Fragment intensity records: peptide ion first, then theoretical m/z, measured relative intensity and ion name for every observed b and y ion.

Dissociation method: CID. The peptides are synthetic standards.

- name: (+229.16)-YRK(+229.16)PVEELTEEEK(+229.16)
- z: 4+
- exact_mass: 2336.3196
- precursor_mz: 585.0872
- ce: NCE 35
376.276:350 y1
393.234:10 b1
411.257:130 b6^3
432.729:20 y5^2
454.271:390 b7^3
491.966:240 b8^3
505.318:360 y2
525.648:470 b9^3
551.860:20 b5^2
553.793:60 y7^2
568.663:999 b10^3
597.005:30 y11^3
611.677:979 b11^3
616.382:120 b6^2
634.361:350 y3
649.038:60 y12^3
654.691:410 b12^3
667.848:10 y9^2
680.903:230 b7^2
716.374:30 y10^2
737.445:340 b8^2
763.404:160 y4
787.969:230 b9^2
852.490:250 b10^2
864.451:60 y5
917.012:100 b11^2
977.535:20 y6

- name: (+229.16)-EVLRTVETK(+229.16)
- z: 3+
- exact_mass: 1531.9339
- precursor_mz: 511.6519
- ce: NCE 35
188.642:27 y1^2
303.687:95 y3^2
353.221:27 y4^2
359.213:203 b1
364.237:594 b4^2
376.276:472 y1
414.761:149 b5^2
458.281:297 b2
464.295:122 b6^2
477.323:999 y2
481.795:122 y6^2
528.816:635 b7^2
538.337:162 y7^2
571.365:378 b3
579.340:95 b8^2
587.871:351 y8^2
606.366:729 y3
705.434:297 y4
727.466:13 b4
806.482:324 y5
1056.625:27 b7

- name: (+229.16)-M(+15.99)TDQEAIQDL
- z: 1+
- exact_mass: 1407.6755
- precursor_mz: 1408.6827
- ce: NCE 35
478.253:11 b2
593.280:287 b3
721.339:74 b4
816.410:21 y7
850.381:287 b5
921.419:468 b6
1032.484:21 y9
1034.503:755 b7
1162.561:404 b8
1277.588:999 b9

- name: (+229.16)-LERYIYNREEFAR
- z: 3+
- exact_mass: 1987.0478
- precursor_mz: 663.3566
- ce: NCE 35
246.156:13 y2
314.703:131 b3^2
343.254:158 b1
393.224:250 y3
396.234:26 b4^2
404.209:53 y6^2
452.776:79 b5^2
461.230:26 y7^2
472.297:184 b2
522.267:171 y4
534.308:39 b6^2
542.762:66 y8^2
591.329:171 b7^2
599.304:79 y9^2
628.398:53 b3
651.310:736 y5
669.380:66 b8^2
680.836:171 y10^2
733.901:263 b9^2
758.886:223 y11^2
791.461:13 b4
798.423:434 b10^2
807.411:53 y6
823.408:53 y12^2
871.957:197 b11^2
904.545:53 b5
907.475:999 b12^2
1067.609:66 b6
1084.517:13 y8
1181.652:39 b7

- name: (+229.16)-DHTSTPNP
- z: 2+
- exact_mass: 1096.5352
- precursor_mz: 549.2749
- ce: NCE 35
230.114:40 y2
327.166:150 y3
377.180:30 y7^2
386.195:30 b5^2
428.214:30 y4
434.722:10 b6^2
482.256:70 b2
491.743:999 b7^2
583.304:30 b3
616.294:20 y6
670.336:40 b4
753.353:60 y7
771.383:290 b5
982.479:10 b7

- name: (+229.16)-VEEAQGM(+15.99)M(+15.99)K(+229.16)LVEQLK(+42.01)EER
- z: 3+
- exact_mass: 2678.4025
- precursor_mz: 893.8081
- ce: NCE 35
302.158:10 y4^2
304.162:210 y2
329.239:130 b1
358.701:10 y5^2
422.730:40 y6^2
433.204:50 y3
458.281:310 b2
487.251:10 y7^2
536.785:80 y8^2
587.324:380 b3
603.310:150 y4
658.361:130 b4
716.394:410 y5
747.888:300 b9^2
771.956:529 y10^2
786.419:430 b5
804.430:390 b10^2
843.441:480 b6
844.452:999 y6
845.474:480 y11^2
853.965:749 b11^2
918.486:60 b12^2
918.992:350 y12^2
947.502:130 y13^2
973.495:230 y7
982.515:120 b13^2
990.476:110 b7
1011.532:20 y14^2
1039.057:310 b14^2
1047.050:480 y15^2
1072.563:280 y8
1111.572:240 y16^2
1137.512:30 b8
1185.647:300 y9
1188.631:579 b16^2
1253.153:270 b17^2
1542.905:10 y10
1706.922:20 b11
1893.998:20 y13
1964.023:30 b13

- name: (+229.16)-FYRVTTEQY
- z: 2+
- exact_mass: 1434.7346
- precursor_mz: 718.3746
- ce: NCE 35
310.140:20 y2
377.239:50 b1
398.239:30 b4^2
448.763:30 b5^2
499.287:40 b6^2
540.302:50 b2
563.808:549 b7^2
627.838:719 b8^2
641.278:20 y5
696.403:999 b3
795.471:20 b4
896.447:50 y7
997.567:30 b6
1059.510:100 y8
1126.609:120 b7
1254.668:20 b8

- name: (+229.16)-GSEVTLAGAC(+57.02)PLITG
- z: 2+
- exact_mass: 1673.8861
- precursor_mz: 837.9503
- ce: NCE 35
500.308:333 y5
602.335:111 b4
660.339:481 y6
703.382:74 b5
731.376:74 y7
788.397:444 y8
816.466:518 b6
859.434:222 y9
887.504:592 b7
944.525:74 b8
972.518:37 y10
1015.562:814 b9
1073.566:74 y11
1175.593:999 b10
1385.730:148 b12

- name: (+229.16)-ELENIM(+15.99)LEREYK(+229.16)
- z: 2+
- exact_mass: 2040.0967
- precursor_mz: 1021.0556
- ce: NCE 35
539.339:999 y2
601.339:500 b3
824.483:999 y4
841.953:999 y11^2

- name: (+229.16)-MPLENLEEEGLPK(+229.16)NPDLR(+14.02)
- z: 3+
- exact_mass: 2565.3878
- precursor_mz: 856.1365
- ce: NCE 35
302.219:240 y2
361.211:60 b1
514.298:10 y4
541.830:40 y7^2
571.348:20 b3
598.372:10 y8^2
626.882:80 y9^2
628.341:20 y5
691.404:30 y10^2
700.390:50 b4
755.925:40 y11^2
814.433:40 b5
820.446:10 y12^2
876.988:10 y13^2
927.517:40 b6
934.010:40 y14^2
970.034:70 b13^2
998.531:10 y15^2
1027.056:100 b14^2
1056.560:60 b7
1082.652:130 y7
1103.599:400 y17^2
1133.095:999 b16^2
1185.602:50 b8
1189.638:40 b17^2
1195.736:10 y8
1252.757:10 y9
1314.645:40 b9
1371.666:40 b10
1381.800:10 y10
1484.750:80 b11

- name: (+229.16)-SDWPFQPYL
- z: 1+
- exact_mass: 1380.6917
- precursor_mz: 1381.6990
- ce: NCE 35
432.229:150 b2
618.308:240 b3
715.361:20 b4
764.398:50 y6
862.430:130 b5
950.477:150 y7
990.488:999 b6
1087.541:30 b7
1250.604:240 b8

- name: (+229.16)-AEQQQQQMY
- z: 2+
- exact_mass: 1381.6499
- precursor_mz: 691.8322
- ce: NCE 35
301.207:67 b1
313.122:333 y2
430.250:133 b2
441.180:266 y3
558.308:400 b3
569.239:333 y4
686.367:133 b4
814.426:599 b5
825.356:133 y6
942.484:666 b6
953.415:133 y7
1070.543:999 b7

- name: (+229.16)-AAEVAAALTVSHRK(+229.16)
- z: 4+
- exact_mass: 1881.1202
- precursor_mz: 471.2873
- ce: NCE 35
301.207:60 b1
319.533:10 y6^3
335.222:40 y3^2
357.228:100 y7^3
372.244:130 b2
376.276:40 y1
378.738:110 y4^2
380.907:120 y8^3
404.586:270 y9^3
428.272:589 y5^2
461.287:70 y11^3
478.796:490 y6^2
501.287:200 b3
502.958:30 b13^3
535.338:979 y7^2
570.856:999 y8^2
600.355:430 b4
606.375:819 y9^2
641.893:280 y10^2
671.393:330 b5
691.427:10 y11^2
742.430:100 b6
813.467:110 b7